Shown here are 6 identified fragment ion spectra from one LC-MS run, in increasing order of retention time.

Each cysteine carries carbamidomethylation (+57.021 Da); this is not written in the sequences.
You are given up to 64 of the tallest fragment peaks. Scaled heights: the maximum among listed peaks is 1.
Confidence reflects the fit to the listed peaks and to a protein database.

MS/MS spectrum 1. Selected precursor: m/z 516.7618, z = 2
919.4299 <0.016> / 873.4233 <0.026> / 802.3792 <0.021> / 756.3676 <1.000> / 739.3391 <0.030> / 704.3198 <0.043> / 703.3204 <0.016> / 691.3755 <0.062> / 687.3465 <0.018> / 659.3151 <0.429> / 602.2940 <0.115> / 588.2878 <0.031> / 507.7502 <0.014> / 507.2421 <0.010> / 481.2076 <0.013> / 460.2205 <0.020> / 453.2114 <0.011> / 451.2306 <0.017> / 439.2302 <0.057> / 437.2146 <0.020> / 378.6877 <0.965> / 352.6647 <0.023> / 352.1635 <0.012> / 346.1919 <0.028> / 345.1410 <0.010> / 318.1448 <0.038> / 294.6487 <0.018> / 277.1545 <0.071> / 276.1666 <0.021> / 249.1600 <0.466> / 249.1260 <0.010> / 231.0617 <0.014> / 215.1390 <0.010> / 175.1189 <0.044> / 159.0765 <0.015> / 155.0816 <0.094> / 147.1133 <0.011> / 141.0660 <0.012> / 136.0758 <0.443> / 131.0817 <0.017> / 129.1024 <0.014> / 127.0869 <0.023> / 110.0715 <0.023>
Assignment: LYPGYYTR
Estimated confidence: confident
Mods: none; Share of listed intensity explained: 88%
Interpreted peaks:
ion	m/z
int(PG-CO)	127.0869
immonium Y	136.0758
int(PG)	155.0816
y1	175.1189
a2	249.1600
y2	276.1666
b2	277.1545
int(YPG)	318.1448
y6²⁺	378.6877
y3	439.2302
y7²⁺	460.2205
int(YPGY)	481.2076
y4	602.2940
y5	659.3151
b6-H2O	739.3391
y6	756.3676
y7	919.4299

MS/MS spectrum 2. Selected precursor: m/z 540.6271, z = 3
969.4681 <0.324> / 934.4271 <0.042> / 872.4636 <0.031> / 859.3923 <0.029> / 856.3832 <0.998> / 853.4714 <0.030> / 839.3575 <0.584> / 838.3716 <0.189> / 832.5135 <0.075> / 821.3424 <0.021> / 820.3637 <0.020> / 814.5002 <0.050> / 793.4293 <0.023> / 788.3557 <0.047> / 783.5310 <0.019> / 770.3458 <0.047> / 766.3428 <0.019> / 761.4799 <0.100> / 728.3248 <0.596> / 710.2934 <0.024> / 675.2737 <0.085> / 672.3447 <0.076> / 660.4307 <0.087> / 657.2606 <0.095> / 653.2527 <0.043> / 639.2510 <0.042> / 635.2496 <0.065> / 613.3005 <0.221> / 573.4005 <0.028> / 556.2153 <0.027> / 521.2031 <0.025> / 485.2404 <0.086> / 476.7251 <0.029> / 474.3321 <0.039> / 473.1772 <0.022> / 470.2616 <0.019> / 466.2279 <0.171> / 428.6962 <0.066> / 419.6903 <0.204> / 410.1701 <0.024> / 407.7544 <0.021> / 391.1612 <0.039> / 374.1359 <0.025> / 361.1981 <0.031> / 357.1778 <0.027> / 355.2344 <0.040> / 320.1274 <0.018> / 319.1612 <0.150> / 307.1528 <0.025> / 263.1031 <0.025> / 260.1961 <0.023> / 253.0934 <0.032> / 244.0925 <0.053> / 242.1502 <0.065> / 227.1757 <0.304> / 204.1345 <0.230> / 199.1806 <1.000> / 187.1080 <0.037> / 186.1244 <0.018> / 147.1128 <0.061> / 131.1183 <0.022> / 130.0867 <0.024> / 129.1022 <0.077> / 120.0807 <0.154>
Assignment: DHGYTTLATSVTLLK
Estimated confidence: fairly confident
Mods: none; Share of listed intensity explained: 13%; Protein: SWI/SNF-related matrix-associated actin-dependent regulator of chromatin subfamily B member 1 (Smarcb1, Q9Z0H3)
Interpreted peaks:
ion	m/z
y1-H2O	129.1022
y1-NH3	130.0867
y1	147.1128
b2	253.0934
y2	260.1961
y8-H2O²⁺	407.7544
b4	473.1772
y4	474.3321
b5-H2O	556.2153
y5	573.4005
b6-H2O	657.2606
y6	660.4307
b6	675.2737
y7	761.4799
b7-H2O	770.3458
b7	788.3557
y8-H2O	814.5002
y8	832.5135
b8	859.3923

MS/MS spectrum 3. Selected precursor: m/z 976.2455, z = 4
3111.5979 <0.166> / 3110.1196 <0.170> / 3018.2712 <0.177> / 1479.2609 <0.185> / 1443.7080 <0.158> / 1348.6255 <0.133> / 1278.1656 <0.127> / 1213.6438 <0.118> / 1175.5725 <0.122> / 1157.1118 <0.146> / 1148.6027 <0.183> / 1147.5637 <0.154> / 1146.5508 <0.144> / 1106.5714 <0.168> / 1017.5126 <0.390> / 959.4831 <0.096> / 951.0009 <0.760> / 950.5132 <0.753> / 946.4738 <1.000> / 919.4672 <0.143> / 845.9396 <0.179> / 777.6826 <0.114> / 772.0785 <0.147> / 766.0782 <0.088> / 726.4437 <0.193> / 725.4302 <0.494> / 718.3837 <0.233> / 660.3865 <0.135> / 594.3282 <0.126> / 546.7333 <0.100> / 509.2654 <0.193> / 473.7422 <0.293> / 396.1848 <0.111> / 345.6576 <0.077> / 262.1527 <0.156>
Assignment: RVEIQVPKPAEAPNCPLPSQTLENSEAPMSQLQSR
Estimated confidence: fairly confident
Mods: only the fixed ones; Share of listed intensity explained: 61%; Protein: Septin-9 (Septin9, Q80UG5)
Interpreted peaks:
ion	m/z
y2	262.1527
y8²⁺	473.7422
y9²⁺	509.2654
int(PKPAEA)	594.3282
y6	718.3837
b6	725.4302
b25³⁺	919.4672
y8	946.4738
b17²⁺	950.5132
y9	1017.5126
b20²⁺	1106.5714
y10	1146.5508
y10 isotope	1147.5637
b21-NH3²⁺	1148.6027
b21²⁺	1157.1118
b22²⁺	1213.6438
b23²⁺	1278.1656

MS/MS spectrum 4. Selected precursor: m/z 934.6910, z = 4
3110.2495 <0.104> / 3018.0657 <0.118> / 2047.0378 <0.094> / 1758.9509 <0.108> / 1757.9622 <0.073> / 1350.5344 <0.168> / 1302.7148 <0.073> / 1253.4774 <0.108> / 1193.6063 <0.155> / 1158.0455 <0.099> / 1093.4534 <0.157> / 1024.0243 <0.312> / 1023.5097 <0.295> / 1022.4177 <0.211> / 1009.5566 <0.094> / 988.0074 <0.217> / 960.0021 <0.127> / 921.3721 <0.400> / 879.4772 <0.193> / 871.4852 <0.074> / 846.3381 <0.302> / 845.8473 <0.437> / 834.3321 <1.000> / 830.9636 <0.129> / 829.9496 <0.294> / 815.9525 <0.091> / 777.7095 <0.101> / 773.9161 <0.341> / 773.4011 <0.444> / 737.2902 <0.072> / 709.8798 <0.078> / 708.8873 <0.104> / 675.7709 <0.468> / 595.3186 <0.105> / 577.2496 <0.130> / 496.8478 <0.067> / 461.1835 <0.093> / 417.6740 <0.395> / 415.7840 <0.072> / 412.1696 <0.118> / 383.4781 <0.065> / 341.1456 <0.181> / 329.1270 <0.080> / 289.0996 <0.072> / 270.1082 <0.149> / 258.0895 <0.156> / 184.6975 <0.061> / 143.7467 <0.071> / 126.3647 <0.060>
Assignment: LSAHAHTLSLTGINELVCGAPGDAPCATSPCGGAGCR
Estimated confidence: fairly confident
Mods: only the fixed ones; Share of listed intensity explained: 70%; Protein: Laminin subunit beta-2 (Lamb2, Q61292)
Interpreted peaks:
ion	m/z
int(PC)	258.0895
int(PGD)	270.1082
int(APC)	329.1270
int(APGD)	341.1456
y8²⁺	417.6740
y9²⁺	461.1835
y6	577.2496
b12²⁺	595.3186
y13²⁺	675.7709
b14²⁺	708.8873
y7	737.2902
b15²⁺	773.4011
b16²⁺	829.9496
y8	834.3321
y17²⁺	845.8473
b17²⁺	879.4772
y9	921.3721
b19²⁺	988.0074
y10	1022.4177
b20²⁺	1023.5097
y11	1093.4534
b24²⁺	1193.6063
y12	1253.4774
b13	1302.7148
y13	1350.5344
b17	1757.9622
b17 isotope	1758.9509

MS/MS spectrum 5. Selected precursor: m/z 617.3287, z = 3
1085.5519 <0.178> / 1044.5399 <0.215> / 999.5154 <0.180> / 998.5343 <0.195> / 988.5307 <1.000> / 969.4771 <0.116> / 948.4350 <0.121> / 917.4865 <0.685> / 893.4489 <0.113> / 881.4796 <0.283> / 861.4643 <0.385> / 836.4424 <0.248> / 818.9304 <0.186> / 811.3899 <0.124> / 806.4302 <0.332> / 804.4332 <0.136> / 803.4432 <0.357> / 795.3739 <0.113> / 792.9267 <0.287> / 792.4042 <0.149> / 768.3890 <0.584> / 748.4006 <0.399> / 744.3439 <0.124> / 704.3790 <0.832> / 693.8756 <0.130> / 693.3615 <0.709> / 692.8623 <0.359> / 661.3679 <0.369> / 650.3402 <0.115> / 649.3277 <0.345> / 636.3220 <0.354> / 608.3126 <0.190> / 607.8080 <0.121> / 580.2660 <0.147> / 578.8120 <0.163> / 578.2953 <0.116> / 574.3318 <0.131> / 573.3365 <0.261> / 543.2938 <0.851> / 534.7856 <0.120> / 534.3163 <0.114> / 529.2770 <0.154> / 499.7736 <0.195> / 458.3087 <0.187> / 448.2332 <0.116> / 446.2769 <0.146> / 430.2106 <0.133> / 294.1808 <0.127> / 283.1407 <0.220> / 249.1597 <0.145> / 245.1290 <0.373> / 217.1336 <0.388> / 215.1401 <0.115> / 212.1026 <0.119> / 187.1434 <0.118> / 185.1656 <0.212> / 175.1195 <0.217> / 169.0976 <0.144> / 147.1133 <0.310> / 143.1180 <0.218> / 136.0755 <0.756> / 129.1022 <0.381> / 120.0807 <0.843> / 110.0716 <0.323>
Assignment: QHQWLLYLSNSGYLK
Estimated confidence: confident
Mods: none; Share of listed intensity explained: 22%; Protein: MKIAA0225 protein (Nup205, Q6ZQG1)
Interpreted peaks:
ion	m/z
immonium H	110.0716
y1-H2O	129.1022
immonium Y	136.0755
y1	147.1133
b4	580.2660
y7	768.3890
y13²⁺	792.9267
b6	806.4302
y14²⁺	861.4643
y8	881.4796
y9	1044.5399

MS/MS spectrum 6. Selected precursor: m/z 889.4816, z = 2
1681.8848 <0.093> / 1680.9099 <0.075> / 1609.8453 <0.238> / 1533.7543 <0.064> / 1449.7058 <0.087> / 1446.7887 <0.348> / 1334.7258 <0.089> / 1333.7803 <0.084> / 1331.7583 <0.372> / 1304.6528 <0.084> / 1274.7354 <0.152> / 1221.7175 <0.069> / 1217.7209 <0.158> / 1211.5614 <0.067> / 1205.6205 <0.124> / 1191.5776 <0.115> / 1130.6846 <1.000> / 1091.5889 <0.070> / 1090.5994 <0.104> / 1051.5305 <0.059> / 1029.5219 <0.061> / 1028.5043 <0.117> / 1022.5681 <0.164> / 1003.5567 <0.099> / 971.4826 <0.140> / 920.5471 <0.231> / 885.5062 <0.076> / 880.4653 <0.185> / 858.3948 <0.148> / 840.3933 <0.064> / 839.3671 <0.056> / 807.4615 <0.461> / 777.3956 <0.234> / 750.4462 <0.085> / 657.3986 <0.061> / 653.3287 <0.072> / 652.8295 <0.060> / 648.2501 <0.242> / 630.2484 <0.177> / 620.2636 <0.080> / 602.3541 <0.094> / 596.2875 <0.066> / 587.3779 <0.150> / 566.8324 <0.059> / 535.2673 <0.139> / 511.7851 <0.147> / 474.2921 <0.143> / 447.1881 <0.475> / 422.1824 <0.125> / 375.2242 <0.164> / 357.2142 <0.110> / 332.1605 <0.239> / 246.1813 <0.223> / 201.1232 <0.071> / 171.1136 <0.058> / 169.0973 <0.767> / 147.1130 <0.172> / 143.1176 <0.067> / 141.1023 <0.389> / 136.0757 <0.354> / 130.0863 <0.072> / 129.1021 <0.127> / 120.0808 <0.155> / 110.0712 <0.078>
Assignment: PAYDGGSPIIGYLVEVK
Estimated confidence: fairly confident
Mods: none; Share of listed intensity explained: 70%
Interpreted peaks:
ion	m/z
y1-H2O	129.1021
y1-NH3	130.0863
immonium Y	136.0757
a2	141.1023
y1	147.1130
b2	169.0973
y2	246.1813
b3	332.1605
y3-H2O	357.2142
y3	375.2242
b4	447.1881
y4	474.2921
y5	587.3779
b7-H2O	630.2484
int(PIIGYL)	657.3986
y6	750.4462
y7	807.4615
b9-H2O	840.3933
b9	858.3948
precursor-H2O²⁺	880.4653
y8	920.5471
b10	971.4826
b11	1028.5043
y10	1130.6846
b12	1191.5776
y11	1217.7209
y12	1274.7354
b13	1304.6528
y13	1331.7583
y14	1446.7887
y15	1609.8453
Probably co-isolated: GLGTDEDSLIEIICSR, charge 2, m/z 889.44; its peaks: b2 171.1136, y3 422.1824, y4 535.2673, y6 777.3956, y8 1003.5567, y9 1090.5994, y10 1205.6205

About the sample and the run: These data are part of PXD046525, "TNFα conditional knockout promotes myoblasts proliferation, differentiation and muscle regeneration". Taxon: Mus musculus. Conditions of this sample: material: primary myoblasts; genotype: floxed control (Tnf flox); time: 2 days differentiation; extract: nuclear protein fraction. Protease used: trypsin. The mass spectrometer used was Orbitrap Exploris 480, with HCD as the fragmentation method.